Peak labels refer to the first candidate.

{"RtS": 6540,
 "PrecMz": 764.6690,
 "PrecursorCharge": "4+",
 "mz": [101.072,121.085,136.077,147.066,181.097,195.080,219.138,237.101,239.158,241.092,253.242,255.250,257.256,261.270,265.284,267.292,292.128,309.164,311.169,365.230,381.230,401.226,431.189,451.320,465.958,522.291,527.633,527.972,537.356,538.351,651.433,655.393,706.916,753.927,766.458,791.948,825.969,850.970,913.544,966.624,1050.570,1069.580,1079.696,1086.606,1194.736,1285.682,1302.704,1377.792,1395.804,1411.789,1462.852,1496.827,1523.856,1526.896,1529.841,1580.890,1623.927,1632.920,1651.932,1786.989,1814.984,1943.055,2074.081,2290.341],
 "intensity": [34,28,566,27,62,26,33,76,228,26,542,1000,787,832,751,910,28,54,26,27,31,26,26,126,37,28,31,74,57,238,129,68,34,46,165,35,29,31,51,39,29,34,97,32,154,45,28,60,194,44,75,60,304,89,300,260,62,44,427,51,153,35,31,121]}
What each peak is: immonium Q at 101.072, immonium Y at 136.077, int(GAY) at 292.128, y1 at 451.320, y2 at 538.351, y3 at 651.433, b8-NH3²⁺ at 753.927, y4 at 766.458, y5 at 913.544, b3 at 966.624, b4 at 1079.696, b5 at 1194.736, b7-H2O at 1377.792, b7 at 1395.804, b8 at 1523.856, b9 at 1580.890, a10 at 1623.927, b10 at 1651.932, a11 at 1786.989, b11 at 1814.984, b12 at 1943.055
Top candidate: [+304.2071]-K[+304.2071]QTIDNSQGAYQEAFDISK[+304.2071] (confident, 99%)
Theoretical neutral mass: 3054.6444 Da
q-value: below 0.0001
Stretches of unproven order: K1-T3, N6-S7, E13-A14

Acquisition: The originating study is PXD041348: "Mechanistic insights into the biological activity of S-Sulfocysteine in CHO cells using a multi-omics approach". The biological material was derived from Cricetulus griseus. Experimental condition: run type: fraction series; strain: CHO-K1 GS; material: cells; extract: tryptic peptides, high pH reversed-phase fraction; fraction: fraction 3. Protein digestion was performed with trypsin. MS instrument: timsTOF Pro.